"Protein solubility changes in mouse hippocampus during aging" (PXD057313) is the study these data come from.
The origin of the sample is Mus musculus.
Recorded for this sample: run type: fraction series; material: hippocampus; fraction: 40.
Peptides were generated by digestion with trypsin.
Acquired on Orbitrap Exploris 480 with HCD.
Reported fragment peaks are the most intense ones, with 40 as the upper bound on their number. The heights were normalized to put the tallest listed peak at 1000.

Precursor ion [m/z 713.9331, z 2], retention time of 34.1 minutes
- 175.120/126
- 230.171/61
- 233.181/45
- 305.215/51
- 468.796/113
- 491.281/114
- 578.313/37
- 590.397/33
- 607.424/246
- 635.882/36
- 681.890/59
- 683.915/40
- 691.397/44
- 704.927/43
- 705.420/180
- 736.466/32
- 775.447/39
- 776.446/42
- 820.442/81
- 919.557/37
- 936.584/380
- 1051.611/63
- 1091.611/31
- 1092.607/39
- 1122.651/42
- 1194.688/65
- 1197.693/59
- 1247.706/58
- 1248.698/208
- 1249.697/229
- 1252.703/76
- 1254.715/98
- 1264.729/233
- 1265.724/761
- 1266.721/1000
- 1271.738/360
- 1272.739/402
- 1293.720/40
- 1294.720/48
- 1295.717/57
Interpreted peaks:
  175.120 y1
  305.215 tag ion
  468.796 y5²⁺
  491.281 b2
  578.313 b3
  590.397 y2-NH3
  607.424 y2
  691.397 b4
  704.927 prec-H2O²⁺
  705.420 prec-NH3²⁺
  736.466 y3
  820.442 b5
  919.557 y5-NH3
  936.584 y5
  1051.611 y6
Call: (+304.21)-ADSIEK(+304.21)R (confidence 99%)
Modified residues: a TMTpro tag on the N-terminus and a TMTpro tag on K6
Calculated mass: 1425.8437 Da
Error: +5.6 ppm
Cleavages seen: 6 of 6
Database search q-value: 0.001
From protein: Spectrin beta chain (Sptbn2, Q68FG2)
Position in protein: 1253-1259
Organism: Mus musculus
Precursor neutral mass: 1425.852 Da
Residues whose order the peaks leave open: none